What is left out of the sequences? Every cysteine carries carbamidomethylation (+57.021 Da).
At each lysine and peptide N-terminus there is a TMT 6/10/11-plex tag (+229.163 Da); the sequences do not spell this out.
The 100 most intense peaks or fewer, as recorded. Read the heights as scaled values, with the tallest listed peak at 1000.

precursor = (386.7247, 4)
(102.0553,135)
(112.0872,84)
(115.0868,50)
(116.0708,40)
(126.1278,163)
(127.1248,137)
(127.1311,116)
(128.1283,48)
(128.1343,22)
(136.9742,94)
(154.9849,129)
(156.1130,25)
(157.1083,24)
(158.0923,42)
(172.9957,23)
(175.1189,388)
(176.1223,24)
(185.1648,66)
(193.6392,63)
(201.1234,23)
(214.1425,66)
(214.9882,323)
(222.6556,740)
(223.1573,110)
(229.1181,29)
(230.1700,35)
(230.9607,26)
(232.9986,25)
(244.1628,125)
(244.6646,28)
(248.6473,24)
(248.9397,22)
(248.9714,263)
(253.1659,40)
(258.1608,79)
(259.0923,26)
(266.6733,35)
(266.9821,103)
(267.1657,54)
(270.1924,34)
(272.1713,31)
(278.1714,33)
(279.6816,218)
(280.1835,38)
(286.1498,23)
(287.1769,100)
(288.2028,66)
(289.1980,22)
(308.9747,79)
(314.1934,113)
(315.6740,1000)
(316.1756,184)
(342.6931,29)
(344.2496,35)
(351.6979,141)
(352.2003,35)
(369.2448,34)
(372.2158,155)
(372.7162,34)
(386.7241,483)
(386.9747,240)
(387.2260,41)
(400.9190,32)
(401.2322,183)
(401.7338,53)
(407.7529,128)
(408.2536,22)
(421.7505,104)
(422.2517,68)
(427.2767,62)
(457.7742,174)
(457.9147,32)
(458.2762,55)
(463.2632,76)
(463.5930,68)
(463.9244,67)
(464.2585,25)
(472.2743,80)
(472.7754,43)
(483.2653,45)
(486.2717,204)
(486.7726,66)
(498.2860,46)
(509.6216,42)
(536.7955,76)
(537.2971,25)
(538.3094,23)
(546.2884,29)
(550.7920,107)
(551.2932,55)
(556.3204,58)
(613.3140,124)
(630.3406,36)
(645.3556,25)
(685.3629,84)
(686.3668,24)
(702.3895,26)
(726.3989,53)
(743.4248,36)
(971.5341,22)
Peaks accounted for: 175.1189 is y(1) | 222.6556 is y(3) 2+ | 287.1769 is y(4) 2+ | 702.3895 is y(5) | 351.6979 is y(5) 2+ | 401.2322 is y(6) 2+ | 457.7742 is y(7) 2+ | 193.6392 is b(1) 2+ | 258.1608 is b(2) 2+ | 630.3406 is b(3) | 315.6740 is b(3) 2+ | 743.4248 is b(4) | 372.2158 is b(4) 2+ | 421.7505 is b(5) 2+ | 971.5341 is b(6) | 486.2717 is b(6) 2+ | 550.7920 is b(7) 2+ | 157.1083 is y(1)-H2O | 158.0923 is y(1)-NH3 | 314.1934 is y(2)-NH3 | 427.2767 is y(3)-NH3 | 214.1425 is y(3)-NH3 2+ | 556.3204 is y(4)-NH3 | 278.1714 is y(4)-H2O 2+ | 685.3629 is y(5)-NH3 | 342.6931 is y(5)-H2O 2+ | 498.2860 is b(2)-NH3 | 613.3140 is b(3)-NH3 | 726.3989 is b(4)-NH3 | 386.7241 is precursor 4+ | 201.1234 is internal DL-CO | 229.1181 is internal DL | 259.0923 is internal EE | 270.1924 is internal IR | 102.0553 is immonium E | 112.0872 is immonium R-NH3 | 230.1700 is intact tag | 126.1278 is reporter | 127.1248 is reporter | 127.1311 is reporter | 128.1283 is reporter | 128.1343 is reporter | 176.1223 is y(1) isotope | 223.1573 is y(3) 2+ isotope | 316.1756 is b(3) 2+ isotope | 352.2003 is y(5) 2+ isotope | 372.7162 is b(4) 2+ isotope | 386.9747 is precursor 4+ isotope | 387.2260 is precursor 4+ 2nd isotope | 401.7338 is y(6) 2+ isotope | 422.2517 is b(5) 2+ isotope | 458.2762 is y(7) 2+ isotope | 486.7726 is b(6) 2+ isotope | 551.2932 is b(7) 2+ isotope | 686.3668 is y(5)-NH3 isotope
Putative peptide: REDLVEEIRR - 99%
Modified residues: only the fixed ones; Theoretical neutral mass: 1542.8681 Da; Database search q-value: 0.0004; Residues the ladder does not order: I8-R9

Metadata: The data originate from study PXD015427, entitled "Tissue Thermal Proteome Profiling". The origin of the sample is Rattus norvegicus. Digestion was done with trypsin. Measured on Q Exactive (HCD).